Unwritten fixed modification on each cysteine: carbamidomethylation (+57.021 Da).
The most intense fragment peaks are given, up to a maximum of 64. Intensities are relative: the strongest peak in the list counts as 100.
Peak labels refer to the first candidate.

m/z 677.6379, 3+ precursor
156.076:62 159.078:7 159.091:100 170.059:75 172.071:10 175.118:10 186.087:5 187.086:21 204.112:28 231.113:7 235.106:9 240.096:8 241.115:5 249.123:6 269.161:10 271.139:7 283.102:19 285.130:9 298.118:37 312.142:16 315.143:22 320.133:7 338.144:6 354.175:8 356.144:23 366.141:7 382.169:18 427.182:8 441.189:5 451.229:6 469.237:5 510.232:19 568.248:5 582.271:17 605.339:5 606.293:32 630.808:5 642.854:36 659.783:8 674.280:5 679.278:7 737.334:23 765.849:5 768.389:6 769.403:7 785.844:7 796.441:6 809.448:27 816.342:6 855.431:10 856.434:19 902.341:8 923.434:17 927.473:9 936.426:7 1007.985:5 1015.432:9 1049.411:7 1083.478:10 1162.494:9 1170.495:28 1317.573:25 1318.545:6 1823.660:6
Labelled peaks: imm. W (159.091), y1 (156.076), b2-NH3 (298.118), y5 (606.293), y10 (1170.495), y11 (1317.573), y6 (737.334), b2 (315.143), y8 (923.434), y2 (269.161), int GN (172.071), int FS (235.106), int HEA-H2O (320.133), y14-NH3^2 (785.844), int VM (231.113), int GNV (271.139), int HEA (338.144), y4-H2O (451.229), y4 (469.237)
Peptide call: WQEGNVFSCSVMHEALH - fairly confident
Formula: C88H127N25O27S2
Calculated monoisotopic mass: 2029.8775 Da
Error: +7.1 ppm
Share of listed intensity explained: 43%
From protein: Immunoglobulin heavy constant gamma 4 (IGHG4, P01861)
Residues: 297-313

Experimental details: Origin (species): Homo sapiens. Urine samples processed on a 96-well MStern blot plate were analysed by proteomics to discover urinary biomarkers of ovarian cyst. Experimental condition: material: urine; method: MStern blot, Q Exactive, 75 min gradient, DDA. Fragmentation method: HCD.